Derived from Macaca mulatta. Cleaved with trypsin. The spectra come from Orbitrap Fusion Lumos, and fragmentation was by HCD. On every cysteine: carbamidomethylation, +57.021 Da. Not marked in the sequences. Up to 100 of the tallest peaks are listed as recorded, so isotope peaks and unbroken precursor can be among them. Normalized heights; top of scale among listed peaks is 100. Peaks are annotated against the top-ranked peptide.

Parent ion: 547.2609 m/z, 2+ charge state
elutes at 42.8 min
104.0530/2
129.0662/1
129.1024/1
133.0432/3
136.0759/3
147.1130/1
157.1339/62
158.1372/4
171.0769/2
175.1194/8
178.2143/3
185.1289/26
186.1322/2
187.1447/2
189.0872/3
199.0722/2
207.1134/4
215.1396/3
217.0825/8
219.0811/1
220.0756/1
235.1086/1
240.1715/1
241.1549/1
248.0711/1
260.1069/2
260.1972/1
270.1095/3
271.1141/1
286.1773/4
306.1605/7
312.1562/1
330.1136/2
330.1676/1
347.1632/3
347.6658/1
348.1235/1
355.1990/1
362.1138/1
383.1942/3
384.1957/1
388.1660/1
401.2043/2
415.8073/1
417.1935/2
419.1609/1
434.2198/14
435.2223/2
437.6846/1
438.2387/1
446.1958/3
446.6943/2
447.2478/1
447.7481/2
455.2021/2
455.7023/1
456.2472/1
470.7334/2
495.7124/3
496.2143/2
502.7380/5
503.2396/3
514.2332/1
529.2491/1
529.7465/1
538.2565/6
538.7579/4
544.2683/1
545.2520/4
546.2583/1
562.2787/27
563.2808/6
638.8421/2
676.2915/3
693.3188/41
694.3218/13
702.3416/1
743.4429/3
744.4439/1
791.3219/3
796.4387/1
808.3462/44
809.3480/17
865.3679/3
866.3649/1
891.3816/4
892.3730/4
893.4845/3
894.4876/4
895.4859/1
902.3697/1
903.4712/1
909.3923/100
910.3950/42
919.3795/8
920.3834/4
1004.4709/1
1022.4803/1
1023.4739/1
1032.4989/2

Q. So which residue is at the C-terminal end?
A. Arginine (R).

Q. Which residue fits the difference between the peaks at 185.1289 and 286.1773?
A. The spacing comes out at 101.0484. That corresponds to threonine (T), residue mass 101.0477.

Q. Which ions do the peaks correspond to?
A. y_1 = 175.1194, y_2 = 306.1605, y_3 = 434.2198, y_4 = 562.2787, y_5 = 693.3188, y_5++ = 347.1632, y_6 = 808.3462, y_7 = 909.3923, y_7++ = 455.2021, y_8 = 1022.4803, b_2 = 185.1289, b_3 = 286.1773, b_4 = 401.2043, y_3-NH3 = 417.1935, y_4-H2O = 544.2683, y_4-NH3 = 545.2520, y_5-NH3 = 676.2915, y_6-NH3 = 791.3219, y_7-H2O = 891.3816, y_7-NH3 = 892.3730, y_7-H2O++ = 446.1958, y_8-H2O = 1004.4709, y_8-H2O++ = 502.7380, b_4-H2O = 383.1942, b_5-H2O = 514.2332, b_8-NH3 = 902.3697, a_2 = 157.1339, p-H2O++ = 538.2565, int LT-CO = 187.1447, int TD-CO = 189.0872, int TD-H2O = 199.0722, int LT = 215.1396, int TD = 217.0825, int MQ = 260.1069, int LTD-H2O = 312.1562, int TDM-H2O = 330.1136, int LTD = 330.1676, int TDM = 348.1235, int MQQ = 388.1660, immonium M = 104.0530, a_2 M+1 = 158.1372, b_2 M+1 = 186.1322, y_5++ M+1 = 347.6658, b_4-H2O M+1 = 384.1957, y_3 M+1 = 435.2223, y_7-H2O++ M+1 = 446.6943, y_7++ M+1 = 455.7023, y_8-H2O++ M+1 = 503.2396, p-H2O++ M+1 = 538.7579, y_4-NH3 M+1 = 546.2583, y_4 M+1 = 563.2808, y_5 M+1 = 694.3218, y_6 M+1 = 809.3480, y_7 M+1 = 910.3950

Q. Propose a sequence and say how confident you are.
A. ALTDMQQMR
How sure: firm
Competing matches: nothing close

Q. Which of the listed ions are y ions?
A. y1, y2, y3, y4, y5, y6, y7 and y8.

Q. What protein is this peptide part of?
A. Fibrinogen alpha chain (EGK_16176, G7MS63), residues 208 to 216 (shared; other genes: 2).

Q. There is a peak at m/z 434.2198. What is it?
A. m/z 434.2198: y_3, the last 3 residues (QMR), charge 1+.

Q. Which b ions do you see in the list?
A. b2, b3 and b4.